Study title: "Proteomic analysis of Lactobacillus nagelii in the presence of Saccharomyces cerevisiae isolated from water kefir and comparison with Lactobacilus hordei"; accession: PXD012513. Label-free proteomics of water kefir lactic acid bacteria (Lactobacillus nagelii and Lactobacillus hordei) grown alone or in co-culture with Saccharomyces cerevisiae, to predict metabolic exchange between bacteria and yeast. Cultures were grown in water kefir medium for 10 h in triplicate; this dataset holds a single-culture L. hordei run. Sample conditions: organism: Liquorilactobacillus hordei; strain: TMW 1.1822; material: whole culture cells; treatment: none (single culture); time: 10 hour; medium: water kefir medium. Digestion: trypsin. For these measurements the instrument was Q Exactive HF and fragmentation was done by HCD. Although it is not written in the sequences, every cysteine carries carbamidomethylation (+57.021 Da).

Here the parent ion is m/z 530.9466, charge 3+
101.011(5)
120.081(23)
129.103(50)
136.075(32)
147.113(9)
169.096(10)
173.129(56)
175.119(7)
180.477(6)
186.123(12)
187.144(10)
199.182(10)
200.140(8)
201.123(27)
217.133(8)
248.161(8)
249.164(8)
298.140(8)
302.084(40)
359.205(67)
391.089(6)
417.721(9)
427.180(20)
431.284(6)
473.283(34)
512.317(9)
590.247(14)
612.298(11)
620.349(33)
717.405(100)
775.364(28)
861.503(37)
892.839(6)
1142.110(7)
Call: GKPAEEYVPFANLR [99%]
Modified residues: none; Formula: C73H111N19O21; Matched intensity: 55%; Bond coverage: 7 of 13; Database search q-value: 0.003; Species: Liquorilactobacillus hordei; Precursor neutral mass: 1589.818 Da
Marked peaks: 120.081 F immonium, 136.075 Y immonium, 169.096 b2-17, 175.119 y1, 186.123 b2, 298.140 b6-17^2, 359.205 y6^2, 427.180 PAEE internal, 473.283 y4, 590.247 PAEEY internal, 612.298 b6, 620.349 y5, 717.405 y6, 775.364 b7